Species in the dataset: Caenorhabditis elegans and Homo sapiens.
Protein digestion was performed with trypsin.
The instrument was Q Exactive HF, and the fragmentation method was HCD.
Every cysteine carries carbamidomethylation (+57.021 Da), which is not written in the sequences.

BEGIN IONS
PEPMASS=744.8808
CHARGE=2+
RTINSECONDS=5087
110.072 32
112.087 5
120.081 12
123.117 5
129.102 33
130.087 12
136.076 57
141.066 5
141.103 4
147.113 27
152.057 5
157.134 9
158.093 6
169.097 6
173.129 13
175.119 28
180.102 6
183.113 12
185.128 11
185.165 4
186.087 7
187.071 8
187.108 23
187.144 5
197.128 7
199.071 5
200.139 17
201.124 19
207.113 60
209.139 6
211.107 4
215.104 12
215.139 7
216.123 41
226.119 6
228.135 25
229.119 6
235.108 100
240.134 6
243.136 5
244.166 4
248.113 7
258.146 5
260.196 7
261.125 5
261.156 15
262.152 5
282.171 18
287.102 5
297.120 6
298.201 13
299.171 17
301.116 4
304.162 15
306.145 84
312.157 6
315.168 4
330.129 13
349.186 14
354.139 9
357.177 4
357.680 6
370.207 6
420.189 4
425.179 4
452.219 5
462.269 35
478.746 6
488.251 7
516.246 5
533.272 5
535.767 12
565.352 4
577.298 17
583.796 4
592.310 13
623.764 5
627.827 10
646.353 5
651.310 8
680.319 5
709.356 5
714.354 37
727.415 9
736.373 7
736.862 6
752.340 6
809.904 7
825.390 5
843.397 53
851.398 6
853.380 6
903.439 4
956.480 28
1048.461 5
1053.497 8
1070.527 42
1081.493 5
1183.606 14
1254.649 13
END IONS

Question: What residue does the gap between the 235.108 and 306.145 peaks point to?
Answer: The gap comes to 71.037. The residue that fits is alanine (A), residue mass 71.037.

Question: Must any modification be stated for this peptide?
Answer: Negative.

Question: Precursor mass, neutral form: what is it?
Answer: That works out to 1487.747 Da: (m/z − 1.00728) × 2.

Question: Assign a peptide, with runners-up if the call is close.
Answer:
- AYALNIEHDISSR [almost certain, 99%]

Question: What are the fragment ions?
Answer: 235.108 [b2], 306.145 [b3], 207.113 [a2], 136.076 [Y immonium], 843.397 [y7], 1070.527 [y9], 714.354 [y6], 462.269 [y4], 110.072 [H immonium], 175.119 [y1], 956.480 [y8], 228.135 [LN internal], 201.124 [IS internal], 577.298 [y5], 200.139 [LN-CO internal], 299.171 [ALN internal], 1183.606 [y10], 349.186 [y3], 173.129 [IS-CO internal], 592.310 [y10 2+], 1254.649 [y11], 535.767 [y9 2+], 183.113 [IS-H2O internal], 185.128 [AL internal], 627.827 [y11 2+], 157.134 [AL-CO internal], 1053.497 [y9-NH3], 736.373 [parent-NH3 2+], 215.139 [IE-CO internal], 478.746 [y8 2+], 229.119 [DI internal], 158.093 [y1-NH3], 357.680 [y6 2+], 825.390 [y7-H2O], 646.353 [b6], 243.136 [IE internal], 516.246 [b5-NH3], 112.087 [R-NH3 immonium], 533.272 [b5], 709.356 [y12 2+], 262.152 [y2], 583.796 [y10-NH3 2+], 357.177 [NIE internal]